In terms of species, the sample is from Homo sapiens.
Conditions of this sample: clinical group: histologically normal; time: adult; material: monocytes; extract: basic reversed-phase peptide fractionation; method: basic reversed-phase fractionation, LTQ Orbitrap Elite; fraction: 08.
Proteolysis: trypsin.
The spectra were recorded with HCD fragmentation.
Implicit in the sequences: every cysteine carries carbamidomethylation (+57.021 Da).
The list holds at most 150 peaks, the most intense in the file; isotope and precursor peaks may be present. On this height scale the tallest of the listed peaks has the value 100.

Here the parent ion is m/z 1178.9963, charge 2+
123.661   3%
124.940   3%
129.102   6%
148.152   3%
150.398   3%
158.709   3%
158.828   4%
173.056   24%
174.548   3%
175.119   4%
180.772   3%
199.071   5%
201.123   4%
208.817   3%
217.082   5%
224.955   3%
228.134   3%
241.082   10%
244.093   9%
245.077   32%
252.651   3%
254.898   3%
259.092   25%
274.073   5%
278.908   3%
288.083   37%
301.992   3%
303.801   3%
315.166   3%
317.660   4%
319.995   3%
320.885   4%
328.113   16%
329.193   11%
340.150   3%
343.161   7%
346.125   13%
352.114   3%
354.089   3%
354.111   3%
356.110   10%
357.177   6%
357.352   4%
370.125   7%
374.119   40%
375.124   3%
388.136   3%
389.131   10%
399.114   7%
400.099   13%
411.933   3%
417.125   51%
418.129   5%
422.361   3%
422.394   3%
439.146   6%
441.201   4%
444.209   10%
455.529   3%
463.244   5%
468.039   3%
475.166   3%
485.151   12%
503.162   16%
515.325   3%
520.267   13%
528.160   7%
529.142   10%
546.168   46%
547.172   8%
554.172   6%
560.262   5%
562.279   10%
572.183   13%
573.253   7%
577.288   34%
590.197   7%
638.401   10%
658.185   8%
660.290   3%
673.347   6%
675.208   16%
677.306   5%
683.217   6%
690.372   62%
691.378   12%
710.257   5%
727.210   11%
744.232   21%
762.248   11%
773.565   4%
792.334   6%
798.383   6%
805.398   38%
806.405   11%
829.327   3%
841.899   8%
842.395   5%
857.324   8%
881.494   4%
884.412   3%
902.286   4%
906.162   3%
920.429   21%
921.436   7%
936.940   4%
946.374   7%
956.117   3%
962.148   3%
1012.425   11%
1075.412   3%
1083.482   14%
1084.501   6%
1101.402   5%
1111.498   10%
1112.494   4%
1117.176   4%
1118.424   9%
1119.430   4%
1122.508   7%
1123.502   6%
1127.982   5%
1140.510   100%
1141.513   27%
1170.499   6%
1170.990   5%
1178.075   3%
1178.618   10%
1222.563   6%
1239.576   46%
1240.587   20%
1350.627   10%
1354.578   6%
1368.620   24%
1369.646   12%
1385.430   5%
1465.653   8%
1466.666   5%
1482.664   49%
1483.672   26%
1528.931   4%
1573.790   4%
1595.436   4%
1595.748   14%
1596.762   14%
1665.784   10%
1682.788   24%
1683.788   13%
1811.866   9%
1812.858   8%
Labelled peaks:
m/z 1140.510: y10
m/z 690.372: y6
m/z 417.125: b3
m/z 1482.664: y13
m/z 1239.576: y11
m/z 546.168: b4
m/z 374.119: int(DEE)
m/z 805.398: y7
m/z 288.083: b2
m/z 577.288: y5
m/z 245.077: int(DE)
m/z 1141.513: y10+i
m/z 1483.672: y13+i
m/z 259.092: int(EE)
m/z 1682.788: y15
m/z 173.056: b1
m/z 1368.620: y12
m/z 744.232: b6-18
m/z 920.429: y8
m/z 1240.587: y11+i
m/z 328.113: int(EES-18)
m/z 503.162: int(DEEE)
m/z 675.208: b5
m/z 1596.762: y14+i
m/z 1595.748: y14
m/z 1083.482: y9
m/z 1683.788: y15+i
m/z 520.267: y4
m/z 346.125: int(EES)
m/z 691.378: y6+i
m/z 806.405: y7+i
m/z 762.248: b6
m/z 356.110: int(DEE-18)
m/z 389.131: a3
m/z 444.209: int(ESLN)
m/z 241.082: int(EE-18)
m/z 244.093: int(NE)
m/z 857.324: b7-18
m/z 547.172: b4+i
m/z 841.899: y15^2
m/z 528.160: b4-18
m/z 399.114: b3-18
m/z 370.125: int(EEE-18)
m/z 343.161: int(NEV)
m/z 1122.508: y10-18
m/z 921.436: y8+i
m/z 129.102: y1-18
m/z 798.383: y14^2
m/z 357.177: int(LNE)
m/z 1222.563: y11-17
m/z 673.347: y6-17
m/z 199.071: int(ES-18)
m/z 842.395: y15^2+i
m/z 418.129: b3+i
m/z 217.082: int(ES)
m/z 560.262: y5-17
m/z 463.244: y3
m/z 201.123: int(SL)
m/z 475.166: int(EEES)
m/z 388.136: int(EEE)
m/z 375.124: int(DEE)+i
m/z 315.166: int(SLN)
m/z 228.134: int(LN)
Ranked matches:
1. [Carbamyl]-EDEEESLNEVGYDDIGGCRK	high
Elemental formula: C94H145N27O42S
Theoretical neutral mass: 2355.9761 Da
Error: +0.8 ppm
Bonds covered: 17 of 19
Protein: Transitional endoplasmic reticulum ATPase (VCP, P55072)
Taxon: Homo sapiens
Measured neutral mass: 2355.978 Da
Order not shown by the fragments: C18-K20